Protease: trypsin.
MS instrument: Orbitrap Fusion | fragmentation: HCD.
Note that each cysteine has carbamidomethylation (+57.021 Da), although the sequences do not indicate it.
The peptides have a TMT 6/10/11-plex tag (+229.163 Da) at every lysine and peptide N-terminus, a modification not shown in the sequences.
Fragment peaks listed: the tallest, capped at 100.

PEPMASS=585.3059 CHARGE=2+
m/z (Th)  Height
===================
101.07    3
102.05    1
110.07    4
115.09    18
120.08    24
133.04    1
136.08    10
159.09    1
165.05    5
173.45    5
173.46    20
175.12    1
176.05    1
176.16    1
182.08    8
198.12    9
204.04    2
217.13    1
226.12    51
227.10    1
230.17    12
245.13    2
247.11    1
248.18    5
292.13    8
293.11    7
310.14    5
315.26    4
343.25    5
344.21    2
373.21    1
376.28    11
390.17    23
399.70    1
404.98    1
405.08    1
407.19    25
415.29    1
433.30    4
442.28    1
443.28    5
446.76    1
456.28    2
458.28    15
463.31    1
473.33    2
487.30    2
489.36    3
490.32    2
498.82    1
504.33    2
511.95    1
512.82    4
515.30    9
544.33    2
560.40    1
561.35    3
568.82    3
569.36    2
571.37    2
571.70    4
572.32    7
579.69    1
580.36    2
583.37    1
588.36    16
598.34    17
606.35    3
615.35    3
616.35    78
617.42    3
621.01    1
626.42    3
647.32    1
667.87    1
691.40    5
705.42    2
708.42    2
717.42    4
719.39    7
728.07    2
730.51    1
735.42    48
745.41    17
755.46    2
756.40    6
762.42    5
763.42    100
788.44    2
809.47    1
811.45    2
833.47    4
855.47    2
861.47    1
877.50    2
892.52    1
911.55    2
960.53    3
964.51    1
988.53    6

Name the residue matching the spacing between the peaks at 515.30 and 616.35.
The residue mass of threonine (T) is 101.05, which matches the gap of 101.05.

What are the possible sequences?
IDGTFPQY, secure

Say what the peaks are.
immonium Q at 101.07, immonium F at 120.08, immonium Y at 136.08, y1 at 182.08, internal-PQ-CO at 198.12, internal-FP-CO at 217.13, internal-PQ at 226.12, intact tag at 230.17, internal-FP at 245.13, y2-H2O at 292.13, y2-NH3 at 293.11, y2 at 310.14, a1 at 315.26, b1 at 343.25, y3-NH3 at 390.17, y3 at 407.19, b2 at 458.28, a3 at 487.30, b3 at 515.30, a4 at 588.36, b4-H2O at 598.34, b4 at 616.35, a5 at 735.42, b5-H2O at 745.41, b5 at 763.42, a7 at 960.53, b7 at 988.53

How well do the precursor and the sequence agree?
The deviation from the calculated m/z of 585.3056 is +0.4 ppm.

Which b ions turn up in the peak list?
b1, b2, b3, b4, b5 and b7.

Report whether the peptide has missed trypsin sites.
None were missed.

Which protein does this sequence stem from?
Adenylyltransferase and sulfurtransferase MOCS3 (MOCS3, O95396), residues 453 to 460.